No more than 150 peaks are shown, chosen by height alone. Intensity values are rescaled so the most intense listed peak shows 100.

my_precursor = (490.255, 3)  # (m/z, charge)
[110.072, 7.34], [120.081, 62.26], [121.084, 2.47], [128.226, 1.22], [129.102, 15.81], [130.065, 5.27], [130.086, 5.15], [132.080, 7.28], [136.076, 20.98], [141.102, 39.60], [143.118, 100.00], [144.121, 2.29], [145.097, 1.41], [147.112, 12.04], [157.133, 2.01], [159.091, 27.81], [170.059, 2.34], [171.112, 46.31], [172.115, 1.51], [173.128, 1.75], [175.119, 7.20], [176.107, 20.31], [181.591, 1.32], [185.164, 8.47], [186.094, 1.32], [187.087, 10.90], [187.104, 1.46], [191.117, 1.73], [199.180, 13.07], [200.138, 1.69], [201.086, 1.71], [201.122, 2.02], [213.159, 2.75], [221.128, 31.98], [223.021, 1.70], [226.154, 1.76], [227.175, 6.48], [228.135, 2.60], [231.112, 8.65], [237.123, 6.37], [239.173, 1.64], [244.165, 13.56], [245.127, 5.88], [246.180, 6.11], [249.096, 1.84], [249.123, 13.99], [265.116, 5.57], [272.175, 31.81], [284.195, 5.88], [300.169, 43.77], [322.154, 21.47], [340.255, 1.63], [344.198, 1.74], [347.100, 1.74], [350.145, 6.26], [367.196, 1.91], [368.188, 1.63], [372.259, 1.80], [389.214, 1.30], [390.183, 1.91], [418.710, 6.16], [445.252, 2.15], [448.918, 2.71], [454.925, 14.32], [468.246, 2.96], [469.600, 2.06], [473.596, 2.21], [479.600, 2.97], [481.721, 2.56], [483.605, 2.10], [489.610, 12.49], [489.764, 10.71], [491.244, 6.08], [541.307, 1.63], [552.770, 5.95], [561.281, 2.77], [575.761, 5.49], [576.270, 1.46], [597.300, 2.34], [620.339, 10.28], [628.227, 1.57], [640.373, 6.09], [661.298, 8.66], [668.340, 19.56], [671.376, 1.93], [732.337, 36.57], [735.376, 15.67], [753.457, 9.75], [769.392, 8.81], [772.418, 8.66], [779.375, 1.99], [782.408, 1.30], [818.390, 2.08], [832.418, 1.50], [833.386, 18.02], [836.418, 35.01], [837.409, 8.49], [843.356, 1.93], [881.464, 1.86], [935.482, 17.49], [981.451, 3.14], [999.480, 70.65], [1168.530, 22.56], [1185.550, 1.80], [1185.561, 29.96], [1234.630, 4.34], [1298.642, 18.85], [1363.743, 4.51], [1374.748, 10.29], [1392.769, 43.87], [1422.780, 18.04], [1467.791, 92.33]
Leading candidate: AVLWYTDTM[Oxidation]KPK
Probability correct: 0.99
Modified residues: oxidation on M9
Chemical formula: C68H105N15O19S
Calculated mass: 1467.7432 Da
Backbone bonds with an ion: 9 of 11
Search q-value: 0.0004
Order not shown by the fragments: A1-V2, T8-M9
Annotated peaks: 129.102 is y1-H2O, 130.086 is y1-NH3, 136.076 is imm(Y), 143.118 is a2, 144.121 is a2+i, 147.112 is y1, 159.091 is imm(W), 171.112 is b2, 172.115 is b2+i, 226.154 is y2-H2O, 244.165 is y2, 284.195 is b3, 368.188 is y6²⁺, 372.259 is y3, 418.710 is y7²⁺, 620.339 is y5, 735.376 is y6, 772.418 is y7-CH4SO, 836.418 is y7, 935.482 is y8-CH4SO, 999.480 is y8, 1168.530 is y9-NH3, 1185.561 is y9, 1298.642 is y10

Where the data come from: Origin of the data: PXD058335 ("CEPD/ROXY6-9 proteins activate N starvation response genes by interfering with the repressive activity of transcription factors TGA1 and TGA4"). The sample material stems from Arabidopsis thaliana. Digestion of the proteins employed trypsin. Mass spectrometer used: Q Exactive HF. Fragment m/z values are singly charged equivalents where a charge could be assigned, and as recorded otherwise.